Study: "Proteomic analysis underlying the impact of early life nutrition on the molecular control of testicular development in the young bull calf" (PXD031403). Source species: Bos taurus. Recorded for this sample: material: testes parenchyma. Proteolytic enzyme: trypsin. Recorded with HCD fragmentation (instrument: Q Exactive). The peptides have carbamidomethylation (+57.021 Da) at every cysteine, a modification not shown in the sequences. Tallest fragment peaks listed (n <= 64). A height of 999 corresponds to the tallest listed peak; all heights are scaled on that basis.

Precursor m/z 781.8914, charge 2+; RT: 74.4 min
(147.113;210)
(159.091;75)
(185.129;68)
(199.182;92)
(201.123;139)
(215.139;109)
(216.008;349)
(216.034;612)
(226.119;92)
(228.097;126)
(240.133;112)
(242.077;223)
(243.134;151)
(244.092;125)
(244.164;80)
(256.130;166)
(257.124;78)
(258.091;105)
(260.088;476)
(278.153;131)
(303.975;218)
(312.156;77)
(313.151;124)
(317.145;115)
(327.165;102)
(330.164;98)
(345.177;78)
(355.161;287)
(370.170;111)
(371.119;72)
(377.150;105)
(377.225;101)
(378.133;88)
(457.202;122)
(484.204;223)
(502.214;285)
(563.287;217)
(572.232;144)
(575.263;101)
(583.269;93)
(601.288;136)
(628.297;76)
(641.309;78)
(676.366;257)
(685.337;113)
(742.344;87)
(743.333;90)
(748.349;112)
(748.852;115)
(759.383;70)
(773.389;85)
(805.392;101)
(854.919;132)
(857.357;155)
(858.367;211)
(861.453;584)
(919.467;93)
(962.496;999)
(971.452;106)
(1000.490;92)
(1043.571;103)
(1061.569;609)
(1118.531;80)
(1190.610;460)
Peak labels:
y1: 147.113
internal-SL: 201.123
internal-LE-CO: 215.139
b3-H2O: 242.077
internal-LE: 243.134
b3: 260.088
y2: 278.153
internal-SLE-H2O: 312.156
internal-SLE: 330.164
b4-H2O: 355.161
y3: 377.225
b5-H2O: 484.204
b5: 502.214
y5: 563.287
b6-H2O: 583.269
b6: 601.288
y6: 676.366
prec-NH3++: 773.389
y8: 861.453
y9: 962.496
b10: 1000.490
y10-H2O: 1043.571
y10: 1061.569
y11: 1190.610
Peptide matches:
#1 DGSLEVTGQLGEVMK	99%
Molecular formula: C65H111N17O25S | Precursor mass error: +1.6 ppm | Backbone bonds with an ion: 10 of 14 | Source protein: Lon protease homolog, mitochondrial (LONP1, Q59HJ6) | Precursor neutral mass: 1561.768 Da